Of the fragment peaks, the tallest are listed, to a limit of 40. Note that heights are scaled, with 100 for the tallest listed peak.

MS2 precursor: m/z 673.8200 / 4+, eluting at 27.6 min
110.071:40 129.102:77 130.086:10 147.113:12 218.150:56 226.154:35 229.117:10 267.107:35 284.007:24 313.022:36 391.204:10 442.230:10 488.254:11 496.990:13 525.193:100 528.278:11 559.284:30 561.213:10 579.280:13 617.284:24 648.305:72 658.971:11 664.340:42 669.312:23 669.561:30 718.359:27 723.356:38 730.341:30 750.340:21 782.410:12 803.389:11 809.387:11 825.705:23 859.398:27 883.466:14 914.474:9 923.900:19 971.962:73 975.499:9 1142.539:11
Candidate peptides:
1. HEEEPKPEEKPEEEEKLEEEAK | 90%
Theoretical neutral mass: 2691.2399 Da; Precursor mass error: +4.1 ppm; Share of listed intensity explained: 73%; Protein match: Transcription elongation factor A protein-like 9 (TCEAL9, Q9UHQ7); Location: 19-40; Species: Homo sapiens; Observed mass: 2691.251 Da; Residues the ladder does not order: H1-E2, P5-K6, P7-K10, P11-E12, L17-E20
Interpreted peaks: b4 at 525.193 | y1-H2O at 129.102 | y16(2+) at 971.962 | y16(3+) at 648.305 | y2 at 218.150 | immonium H at 110.071 | y18(3+) at 723.356 | b2 at 267.107 | PK internal at 226.154 | precursor-NH3(4+) at 669.561 | b12(2+) at 730.341 | y6 at 718.359 | b10(2+) at 617.284 | precursor-H2O(4+) at 669.312 | b20(3+) at 825.705 | b6 at 750.340 | b15(2+) at 923.900 | y1 at 147.113 | y8(2+) at 488.254 | y20(3+) at 809.387 | b16(3+) at 658.971 | y1-NH3 at 130.086 | y8 at 975.499

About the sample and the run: The material is from Homo sapiens. Peptides were produced with trypsin as the protease. Fragmentation = HCD.